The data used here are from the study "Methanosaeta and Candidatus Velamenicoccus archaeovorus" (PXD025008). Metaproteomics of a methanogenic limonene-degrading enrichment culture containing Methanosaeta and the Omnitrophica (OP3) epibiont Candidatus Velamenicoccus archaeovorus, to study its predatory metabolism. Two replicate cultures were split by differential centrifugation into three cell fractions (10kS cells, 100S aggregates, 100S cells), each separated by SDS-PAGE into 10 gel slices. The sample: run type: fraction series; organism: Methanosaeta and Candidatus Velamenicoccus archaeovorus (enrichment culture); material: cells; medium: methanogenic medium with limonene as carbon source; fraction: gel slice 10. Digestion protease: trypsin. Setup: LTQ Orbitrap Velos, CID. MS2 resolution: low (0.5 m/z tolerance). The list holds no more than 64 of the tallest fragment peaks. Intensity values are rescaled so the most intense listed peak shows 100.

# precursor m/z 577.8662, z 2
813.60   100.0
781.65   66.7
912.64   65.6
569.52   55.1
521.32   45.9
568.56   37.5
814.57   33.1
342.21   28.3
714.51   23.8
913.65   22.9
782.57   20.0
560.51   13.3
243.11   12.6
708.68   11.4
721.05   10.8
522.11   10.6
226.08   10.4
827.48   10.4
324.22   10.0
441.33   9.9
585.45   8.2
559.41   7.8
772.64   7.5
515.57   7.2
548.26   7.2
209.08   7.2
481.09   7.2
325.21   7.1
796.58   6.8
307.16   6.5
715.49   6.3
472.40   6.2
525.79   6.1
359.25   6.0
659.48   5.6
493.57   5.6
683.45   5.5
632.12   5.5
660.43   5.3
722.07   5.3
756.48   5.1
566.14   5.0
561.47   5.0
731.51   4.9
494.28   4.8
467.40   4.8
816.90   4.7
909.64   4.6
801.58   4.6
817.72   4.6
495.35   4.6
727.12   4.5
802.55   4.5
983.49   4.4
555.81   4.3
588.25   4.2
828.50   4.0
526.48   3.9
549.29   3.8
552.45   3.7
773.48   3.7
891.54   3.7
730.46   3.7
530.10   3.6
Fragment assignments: 226.08 is b2-NH3, 243.11 is b2, 324.22 is b3-H2O, 342.21 is b3, 359.25 is y3, 441.33 is b4, 472.40 is y4, 521.32 is y9++, 552.45 is b5-H2O, 568.56 is precursor-H2O++, 585.45 is y5, 683.45 is b6, 714.51 is y6, 715.49 is y6 13C, 813.60 is y7, 814.57 is y7 13C, 891.54 is b8-H2O, 909.64 is b8, 912.64 is y8, 913.65 is y8 13C
Proposed peptides:
- NKVVELLLAR, 99%
Modified residues: none
Formula: C52H95N15O14
Monoisotopic mass: 1153.7183 Da
Error: -0.4 ppm
Bond coverage: 8 of 9
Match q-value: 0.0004
Order not fixed by the main ion series: A9-R10